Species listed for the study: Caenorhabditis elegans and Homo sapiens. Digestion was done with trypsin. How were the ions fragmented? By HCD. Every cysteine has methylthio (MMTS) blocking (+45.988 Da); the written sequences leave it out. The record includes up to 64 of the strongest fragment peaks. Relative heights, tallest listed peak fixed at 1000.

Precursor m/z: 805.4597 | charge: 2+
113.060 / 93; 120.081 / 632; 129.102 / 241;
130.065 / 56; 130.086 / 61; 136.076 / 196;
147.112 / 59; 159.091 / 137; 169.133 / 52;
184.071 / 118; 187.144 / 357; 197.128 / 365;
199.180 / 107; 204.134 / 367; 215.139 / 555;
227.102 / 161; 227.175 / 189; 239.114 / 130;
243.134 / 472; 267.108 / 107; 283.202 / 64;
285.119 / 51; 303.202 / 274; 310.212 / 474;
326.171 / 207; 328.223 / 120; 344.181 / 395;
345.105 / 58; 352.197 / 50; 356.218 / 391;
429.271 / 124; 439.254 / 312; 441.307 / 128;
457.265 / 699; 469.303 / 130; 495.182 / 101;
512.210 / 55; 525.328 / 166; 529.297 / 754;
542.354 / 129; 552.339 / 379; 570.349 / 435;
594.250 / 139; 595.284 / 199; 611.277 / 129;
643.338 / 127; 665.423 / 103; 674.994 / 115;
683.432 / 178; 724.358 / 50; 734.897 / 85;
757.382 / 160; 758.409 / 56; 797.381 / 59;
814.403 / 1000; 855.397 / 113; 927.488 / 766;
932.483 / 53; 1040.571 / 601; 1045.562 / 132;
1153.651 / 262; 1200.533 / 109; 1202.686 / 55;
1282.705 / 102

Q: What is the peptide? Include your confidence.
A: ITLELLIGNNPEVGK [0.99]

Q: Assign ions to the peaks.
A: 129.102 (y1-H2O) | 130.086 (y1-NH3) | 147.112 (y1) | 187.144 (a2) | 197.128 (b2-H2O) | 199.180 (int LL-CO) | 204.134 (y2) | 215.139 (b2) | 227.102 (int PE) | 227.175 (int LL) | 243.134 (int LE) | 303.202 (y3) | 310.212 (b3-H2O) | 326.171 (int PEV) | 328.223 (b3) | 344.181 (int TLE) | 356.218 (int LEL) | 429.271 (a4) | 439.254 (b4-H2O) | 457.265 (b4) | 469.303 (int LELL) | 529.297 (y5) | 542.354 (a5) | 552.339 (b5-H2O) | 570.349 (b5) | 643.338 (y6) | 665.423 (b6-H2O) | 683.432 (b6) | 757.382 (y7) | 797.381 (y8-NH3) | 814.403 (y8) | 927.488 (y9) | 1040.571 (y10) | 1153.651 (y11) | 1282.705 (y12)

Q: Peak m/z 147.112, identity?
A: At m/z 147.112: y1, corresponding to the last residue (K), charge 1+.

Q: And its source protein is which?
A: Protein-glutamine gamma-glutamyltransferase K (TGM1, P22735, Homo sapiens), residues 163 to 177.

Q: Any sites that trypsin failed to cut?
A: Count: 0.